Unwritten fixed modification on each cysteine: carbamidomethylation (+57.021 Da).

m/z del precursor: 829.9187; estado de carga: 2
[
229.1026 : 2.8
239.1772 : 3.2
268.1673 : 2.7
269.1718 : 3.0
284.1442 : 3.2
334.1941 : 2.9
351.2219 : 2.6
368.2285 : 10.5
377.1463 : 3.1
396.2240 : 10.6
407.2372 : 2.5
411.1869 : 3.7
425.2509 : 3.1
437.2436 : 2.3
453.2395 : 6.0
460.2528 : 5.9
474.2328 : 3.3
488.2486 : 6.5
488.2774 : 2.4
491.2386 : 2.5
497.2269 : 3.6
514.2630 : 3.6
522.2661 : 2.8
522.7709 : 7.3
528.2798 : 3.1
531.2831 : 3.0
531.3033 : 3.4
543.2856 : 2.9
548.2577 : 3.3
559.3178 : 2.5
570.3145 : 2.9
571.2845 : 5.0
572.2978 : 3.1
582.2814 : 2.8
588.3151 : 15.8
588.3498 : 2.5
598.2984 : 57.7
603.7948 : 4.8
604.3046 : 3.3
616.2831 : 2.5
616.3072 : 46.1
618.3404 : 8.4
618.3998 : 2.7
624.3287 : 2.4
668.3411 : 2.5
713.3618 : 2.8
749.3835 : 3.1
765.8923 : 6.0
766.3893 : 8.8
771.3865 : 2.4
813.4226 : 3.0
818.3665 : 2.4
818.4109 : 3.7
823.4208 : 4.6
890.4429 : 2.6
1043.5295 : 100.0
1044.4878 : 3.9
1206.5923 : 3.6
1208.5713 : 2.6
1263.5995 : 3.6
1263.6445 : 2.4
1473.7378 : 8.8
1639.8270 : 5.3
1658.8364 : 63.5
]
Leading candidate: GAGPIGYPGAAEVVNMR, secure, 99%
Chemical formula: C72H115N21O22S; Matched intensity: 73%; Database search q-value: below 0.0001; Protein match: Dehydratase, IlvD/Edd family (BruAb2_0293, Q579F7); Protein positions: 456-472; Neutral mass: 1657.823 Da
Peaks accounted for:
| m/z | ion |
|---|---|
| 1043.5295 | y10 |
| 1658.8364 | p |
| 598.2984 | b7-H2O |
| 616.3072 | b7 |
| 588.3151 | a7 |
| 396.2240 | b5 |
| 368.2285 | a5 |
| 1473.7378 | y14 |
| 766.3893 | y15 2+ iso1 |
| 618.3404 | y5 |
| 765.8923 | y15 2+ |
| 453.2395 | b6 |
| 603.7948 | y11 2+ |
| 823.4208 | b10-H2O |
| 818.4109 | y7 |
| 1263.5995 | y12 |
| 1206.5923 | y11 |
| 425.2509 | a6 |
| 528.2798 | int. PIGYP |
| 522.2661 | y10 2+ |
| 713.3618 | b8 |
| 268.1673 | int. GPI |

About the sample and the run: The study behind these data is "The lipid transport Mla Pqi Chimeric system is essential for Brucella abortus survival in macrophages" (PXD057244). Sample from Brucella abortus. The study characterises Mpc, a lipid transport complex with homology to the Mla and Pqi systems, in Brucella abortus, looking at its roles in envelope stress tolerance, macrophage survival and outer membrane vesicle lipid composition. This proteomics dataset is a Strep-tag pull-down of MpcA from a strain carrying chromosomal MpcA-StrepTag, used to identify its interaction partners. Conditions of this sample: material: cell lysate; extract: Strep-tag affinity pull-down of MpcA (MagStrep XT beads). Protease for the digest: trypsin. The experiment used timsTOF Pro as its mass spectrometer.